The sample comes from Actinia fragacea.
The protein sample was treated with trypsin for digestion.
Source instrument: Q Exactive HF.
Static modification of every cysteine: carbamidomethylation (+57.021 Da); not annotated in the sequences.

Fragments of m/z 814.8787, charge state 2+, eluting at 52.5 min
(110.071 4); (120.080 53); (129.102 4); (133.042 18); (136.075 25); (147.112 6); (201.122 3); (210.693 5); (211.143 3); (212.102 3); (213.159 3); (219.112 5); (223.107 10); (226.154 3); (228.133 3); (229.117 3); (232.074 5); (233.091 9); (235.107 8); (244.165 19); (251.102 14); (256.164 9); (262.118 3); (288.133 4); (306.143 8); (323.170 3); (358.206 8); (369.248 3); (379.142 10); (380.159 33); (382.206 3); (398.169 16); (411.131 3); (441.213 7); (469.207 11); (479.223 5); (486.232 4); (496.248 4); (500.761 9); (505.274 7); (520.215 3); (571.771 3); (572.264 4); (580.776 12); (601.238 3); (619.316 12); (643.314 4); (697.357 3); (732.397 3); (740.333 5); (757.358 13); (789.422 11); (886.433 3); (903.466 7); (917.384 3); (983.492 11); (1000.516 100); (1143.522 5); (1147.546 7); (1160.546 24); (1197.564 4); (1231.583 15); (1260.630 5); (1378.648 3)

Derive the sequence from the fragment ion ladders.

Precursor record: m/z 814.8787 | charge 2+ | neutral mass 1627.743 Da.

Beginning at water plus a proton (19.018), read the y ions from the C-terminus:
y1 147.112: +128.094 = K
y2 244.165: +97.053 = P
y3 358.206: +114.041 = N
y4 505.274: +147.068 = F
y5 619.316: +114.042 = N
y6 732.397: +113.081 = L/I
y7 789.422: +57.025 = G
y8 903.466: +114.044 = N
y9 1000.516: +97.050 = P
y10 1160.546: +160.030 = C(+57.02)
y11 1231.583: +71.037 = A
y12 1378.648: +147.065 = F
Delta mass, final y ion to intact peptide (MH+): 250.10 = a gap consistent with S + Y

b series | from N-terminus | start H+ (1.007):
b2 251.102: +250.095 = a gap consistent with S + Y
b3 398.169: +147.067 = F
b4 469.207: +71.038 = A

Reading, N- to C-terminus: [gap 250.095]FACPNGLNFNPK (unresolved stretches are given as masses). Read L as L or I.

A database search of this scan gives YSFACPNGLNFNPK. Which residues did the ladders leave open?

YS accounts for the 250.095 gap (calc. 250.095).
Total: 1627.745 Da calculated, 1627.743 Da from the precursor.

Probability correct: 99%
Fragment annotation:
y1 +K 147.112
y2 +P 244.165
y3 +N 358.206
y4 +F 505.274
y5 +N 619.316
y6 +L 732.397
y7 +G 789.422
y8 +N 903.466
y9 +P 1000.516
y9^2+ 500.761
y10 +C 1160.546
y10^2+ 580.776
y11 +A 1231.583
y12 +F 1378.648
b2 +YS 251.102
b3 +F 398.169
b4 +A 469.207
y1-H2O 129.102
y2-H2O 226.154
y8-NH3 886.433
y9-NH3 983.492
y10-NH3 1143.522
y10-NH3^2+ 572.264
b2-H2O 233.091
b3-H2O 380.159
a2 223.107
a4 441.213
internal PN 212.102
internal FA 219.112
internal LN 228.133
internal AC 232.074
internal SF 235.107
internal NF 262.118
internal SFA-H2O 288.133
internal SFA 306.143
internal FAC 379.142
internal PNGL 382.206
internal PNGLN 496.248
internal PNGLNF 643.314
immonium F 120.080
immonium C(cam) 133.042
immonium Y 136.075